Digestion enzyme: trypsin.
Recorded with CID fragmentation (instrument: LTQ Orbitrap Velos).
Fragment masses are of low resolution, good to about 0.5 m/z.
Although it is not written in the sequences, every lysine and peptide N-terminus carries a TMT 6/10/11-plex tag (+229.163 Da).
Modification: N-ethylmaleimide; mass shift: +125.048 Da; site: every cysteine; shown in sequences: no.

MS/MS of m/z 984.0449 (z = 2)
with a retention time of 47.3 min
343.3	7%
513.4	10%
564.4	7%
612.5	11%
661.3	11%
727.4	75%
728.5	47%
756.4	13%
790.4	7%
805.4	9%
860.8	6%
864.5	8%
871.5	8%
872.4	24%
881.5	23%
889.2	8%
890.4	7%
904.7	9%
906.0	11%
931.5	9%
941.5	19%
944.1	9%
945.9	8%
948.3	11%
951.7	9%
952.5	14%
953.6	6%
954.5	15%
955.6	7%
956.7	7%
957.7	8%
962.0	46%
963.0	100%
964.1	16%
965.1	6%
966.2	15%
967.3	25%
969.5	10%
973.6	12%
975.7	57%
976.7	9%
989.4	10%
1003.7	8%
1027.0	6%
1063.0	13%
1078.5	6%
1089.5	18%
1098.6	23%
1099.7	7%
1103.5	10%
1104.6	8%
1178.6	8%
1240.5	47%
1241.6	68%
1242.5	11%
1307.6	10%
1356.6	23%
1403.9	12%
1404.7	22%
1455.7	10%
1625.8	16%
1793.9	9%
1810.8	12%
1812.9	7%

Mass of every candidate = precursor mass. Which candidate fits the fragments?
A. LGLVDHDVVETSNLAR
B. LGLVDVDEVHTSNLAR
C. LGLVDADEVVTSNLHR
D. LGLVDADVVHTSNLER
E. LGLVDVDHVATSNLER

A, i.e. LGLVDHDVVETSNLAR. Per candidate, the matched b and y ions number 11 for A, 7 for B, 5 for C, 6 for D and 9 for E.

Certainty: very high
Annotation: 343.3 = b1+, 513.4 = b3+, 612.5 = b4+, 661.3 = y6+, 727.4 = b5+, 790.4 = y7+, 864.5 = b6+, 871.5 = y8-H2O+, 872.4 = y8-NH3+, 889.2 = y8+, 951.7 = a7+, 1078.5 = b8+, 1103.5 = y10+, 1104.6 = y10+ isotope, 1240.5 = y11+